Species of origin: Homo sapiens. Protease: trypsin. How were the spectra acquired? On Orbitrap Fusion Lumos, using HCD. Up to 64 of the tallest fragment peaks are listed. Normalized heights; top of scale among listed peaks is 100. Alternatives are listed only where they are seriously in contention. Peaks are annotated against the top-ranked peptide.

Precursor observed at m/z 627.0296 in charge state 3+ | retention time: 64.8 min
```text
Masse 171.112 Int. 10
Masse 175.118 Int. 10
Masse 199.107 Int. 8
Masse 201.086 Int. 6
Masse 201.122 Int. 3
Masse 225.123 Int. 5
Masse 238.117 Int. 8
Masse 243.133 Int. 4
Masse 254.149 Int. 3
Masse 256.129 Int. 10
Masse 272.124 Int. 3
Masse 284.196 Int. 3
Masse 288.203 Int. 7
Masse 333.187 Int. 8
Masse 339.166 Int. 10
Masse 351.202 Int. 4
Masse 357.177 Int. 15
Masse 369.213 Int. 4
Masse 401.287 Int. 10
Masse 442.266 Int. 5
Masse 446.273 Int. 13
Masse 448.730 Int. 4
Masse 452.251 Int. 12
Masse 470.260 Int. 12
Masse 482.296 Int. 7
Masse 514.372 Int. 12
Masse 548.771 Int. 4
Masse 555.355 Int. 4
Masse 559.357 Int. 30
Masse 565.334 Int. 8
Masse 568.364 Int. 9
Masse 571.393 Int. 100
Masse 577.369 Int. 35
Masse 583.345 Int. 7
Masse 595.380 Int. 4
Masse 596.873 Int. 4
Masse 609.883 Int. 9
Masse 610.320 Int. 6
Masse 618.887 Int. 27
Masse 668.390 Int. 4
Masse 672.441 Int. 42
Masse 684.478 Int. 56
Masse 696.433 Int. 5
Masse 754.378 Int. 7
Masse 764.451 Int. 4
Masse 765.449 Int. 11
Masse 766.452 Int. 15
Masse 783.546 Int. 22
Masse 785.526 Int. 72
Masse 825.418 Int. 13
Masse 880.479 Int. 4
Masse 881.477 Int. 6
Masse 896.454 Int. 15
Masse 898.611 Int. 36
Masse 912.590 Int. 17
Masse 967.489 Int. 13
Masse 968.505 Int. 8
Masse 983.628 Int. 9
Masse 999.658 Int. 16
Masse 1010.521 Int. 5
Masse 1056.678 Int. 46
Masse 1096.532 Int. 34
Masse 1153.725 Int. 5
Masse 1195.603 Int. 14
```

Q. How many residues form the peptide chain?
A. Its length is 17 residues.

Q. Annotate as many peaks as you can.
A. 175.118 [y_1 +R], 288.203 [y_2 +L], 401.287 [y_3 +I], 514.372 [y_4 +L], 571.393 [y_5 +G], 684.478 [y_6 +L], 783.546 [y_7 +V], 912.590 [y_8 +E], 983.628 [y_9 +A], 754.378 [b_6], 825.418 [b_7 +A], 896.454 [b_8 +A], 448.730 [b_8++], 967.489 [b_9 +A], 1096.532 [b_10 +E], 548.771 [b_10++], 1195.603 [b_11 +V], 272.124 [int(AAE)], 284.196 [int(LGL)]

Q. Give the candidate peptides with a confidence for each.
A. YKEVYAAAAEVLGLILR
Reliability: 0.99
Runners-up: none

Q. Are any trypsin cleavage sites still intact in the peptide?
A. It contains 1, located after K2.

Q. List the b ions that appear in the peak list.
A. b6, b7, b8, b9, b10 and b11.